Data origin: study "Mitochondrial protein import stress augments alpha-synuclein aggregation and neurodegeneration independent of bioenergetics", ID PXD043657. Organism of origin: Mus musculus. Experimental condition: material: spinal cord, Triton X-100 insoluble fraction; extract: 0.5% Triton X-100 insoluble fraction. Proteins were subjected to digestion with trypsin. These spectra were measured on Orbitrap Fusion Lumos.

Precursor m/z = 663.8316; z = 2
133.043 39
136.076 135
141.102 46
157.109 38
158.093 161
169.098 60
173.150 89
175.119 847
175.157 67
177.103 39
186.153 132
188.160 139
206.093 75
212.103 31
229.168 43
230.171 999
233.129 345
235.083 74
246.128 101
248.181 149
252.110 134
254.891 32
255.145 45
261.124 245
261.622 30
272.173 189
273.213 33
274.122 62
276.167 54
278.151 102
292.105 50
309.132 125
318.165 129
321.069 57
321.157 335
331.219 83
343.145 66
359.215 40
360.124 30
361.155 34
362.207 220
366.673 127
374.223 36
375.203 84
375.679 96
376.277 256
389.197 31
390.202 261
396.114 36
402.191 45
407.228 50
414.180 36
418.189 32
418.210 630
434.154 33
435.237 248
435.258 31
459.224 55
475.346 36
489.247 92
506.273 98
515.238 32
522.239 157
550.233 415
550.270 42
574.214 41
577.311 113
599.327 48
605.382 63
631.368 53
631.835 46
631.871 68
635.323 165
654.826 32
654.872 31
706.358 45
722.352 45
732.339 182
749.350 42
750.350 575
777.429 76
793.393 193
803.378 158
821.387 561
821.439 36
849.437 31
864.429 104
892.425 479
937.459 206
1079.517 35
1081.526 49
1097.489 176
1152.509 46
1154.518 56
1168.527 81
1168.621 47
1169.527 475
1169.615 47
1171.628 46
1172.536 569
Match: (+229.16)-C(+57.02)C(+57.02)ISAAPYR, near certain, 99%
Molecular formula: C53[13C]4H92N15[15N]O16S2; Calculated monoisotopic mass: 1325.6423 Da; Precursor mass error: +4.8 ppm; Share of listed intensity explained: 62%; Cleavages seen: 6 of 8; Neutral mass: 1325.649 Da; Stretches of unproven order: I3-S4, P7-Y8
Fragment annotation: 175.119 (y1), 435.237 (y3), 506.273 (y4), 577.311 (y5), 777.429 (y7), 937.459 (y8), 390.202 (b1), 550.233 (b2), 750.350 (b4), 821.387 (b5), 892.425 (b6), 157.109 (y1-H2O), 158.093 (y1-NH3), 321.157 (y2-NH3), 418.210 (y3-NH3), 489.247 (y4-NH3), 732.339 (b4-H2O), 803.378 (b5-H2O), 362.207 (a1), 522.239 (a2), 635.323 (a3), 722.352 (a4), 793.393 (a5), 864.429 (a6), 654.826 (prec-H2O²⁺), 141.102 (internal AP-CO), 169.098 (internal AP), 233.129 (internal PY-CO), 246.128 (internal C(+57.02)I-CO), 261.124 (internal PY), 274.122 (internal C(+57.02)I), 343.145 (internal C(+57.02)IS-H2O), 361.155 (internal C(+57.02)IS), 133.043 (imm. C(cam)), 136.076 (imm. Y), 230.171 (cleaved tag)